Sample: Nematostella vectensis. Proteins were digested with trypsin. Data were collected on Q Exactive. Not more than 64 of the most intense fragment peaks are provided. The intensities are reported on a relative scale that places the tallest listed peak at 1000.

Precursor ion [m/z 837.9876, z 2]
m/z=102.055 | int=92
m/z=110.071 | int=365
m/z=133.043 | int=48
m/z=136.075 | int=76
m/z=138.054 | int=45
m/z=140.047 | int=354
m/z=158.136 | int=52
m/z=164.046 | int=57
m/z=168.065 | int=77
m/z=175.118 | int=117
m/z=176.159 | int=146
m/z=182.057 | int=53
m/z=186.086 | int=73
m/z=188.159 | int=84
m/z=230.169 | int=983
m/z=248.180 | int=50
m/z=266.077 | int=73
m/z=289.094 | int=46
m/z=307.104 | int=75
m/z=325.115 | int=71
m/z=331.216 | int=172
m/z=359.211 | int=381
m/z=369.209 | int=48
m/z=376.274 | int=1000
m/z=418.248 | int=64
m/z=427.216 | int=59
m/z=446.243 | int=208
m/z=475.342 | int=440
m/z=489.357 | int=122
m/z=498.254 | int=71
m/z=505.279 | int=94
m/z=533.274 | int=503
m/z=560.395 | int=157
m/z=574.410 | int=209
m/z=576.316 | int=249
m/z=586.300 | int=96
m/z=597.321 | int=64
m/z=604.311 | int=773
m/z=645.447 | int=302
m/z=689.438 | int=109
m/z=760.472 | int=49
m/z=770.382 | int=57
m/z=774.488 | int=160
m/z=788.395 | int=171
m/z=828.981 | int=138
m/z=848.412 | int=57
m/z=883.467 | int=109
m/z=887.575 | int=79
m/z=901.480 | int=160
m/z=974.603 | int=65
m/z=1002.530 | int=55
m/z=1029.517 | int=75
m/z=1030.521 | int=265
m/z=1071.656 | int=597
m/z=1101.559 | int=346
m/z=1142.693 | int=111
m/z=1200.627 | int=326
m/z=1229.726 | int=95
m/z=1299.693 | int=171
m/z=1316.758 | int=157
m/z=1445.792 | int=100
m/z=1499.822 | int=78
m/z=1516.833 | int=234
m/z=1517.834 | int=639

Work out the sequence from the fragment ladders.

Taking the precursor at m/z 837.9876 with its charge of 2+, we get a neutral mass of 1673.961 Da.

Take water plus a proton (19.018) as the start and read the y series from the C-terminus:
y1 376.274: +357.256 = K(+229.16)
y2 475.342: +99.068 = V
y3 574.410: +99.068 = V
y4 645.447: +71.037 = A
y5 774.488: +129.041 = E
y6 887.575: +113.087 = L/I
y7 974.603: +87.028 = S
y8 1071.656: +97.053 = P
y9 1142.693: +71.037 = A
y10 1229.726: +87.033 = S
y11 1316.758: +87.032 = S
Going from the last y ion to the whole peptide (MH+): 358.21 = E with the terminal +229.16

b fragments, read from the N-terminus, starting with one proton (1.007):
b1 359.211: +358.204 = E with the terminal +229.16
b2 446.243: +87.032 = S
b3 533.274: +87.031 = S
b4 604.311: +71.037 = A
b6 788.395: +184.084 = a gap that may be P + S (this step gives no order)
b7 901.480: +113.085 = L/I
b8 1030.521: +129.041 = E
b9 1101.559: +71.038 = A
b10 1200.627: +99.068 = V
b11 1299.693: +99.066 = V
Subtracting water and the last b ion from MH+: 357.26 = K(+229.16)

With a calculated mass of 1673.961 Da, [TMT6plex]-ESSAPSLEAVVK[TMT6plex] is the matched peptide. Caveat: nothing in these steps tells L from I.

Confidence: 99%
Annotated peaks: y1 (376.274) | whole tag (230.169) | b4 (604.311) | y8 (1071.656) | b3 (533.274) | y2 (475.342) | b1 (359.211) | b9 (1101.559) | b10 (1200.627) | y4 (645.447) | b8 (1030.521) | a4 (576.316) | y3 (574.410) | b2 (446.243) | a1 (331.216) | b6 (788.395) | b11 (1299.693) | y5 (774.488) | b7 (901.480) | y11 (1316.758) | precursor-H2O(2+) (828.981) | y9 (1142.693) | b7-H2O (883.467) | b4-H2O (586.300) | y10 (1229.726) | a3 (505.279) | E immonium (102.055) | y6 (887.575) | int PSLEA (498.254) | y7 (974.603) | a2 (418.248) | int PSLEAV (597.321) | int PSLE (427.216) | b6-H2O (770.382) | a8 (1002.530) | int APSL (369.209)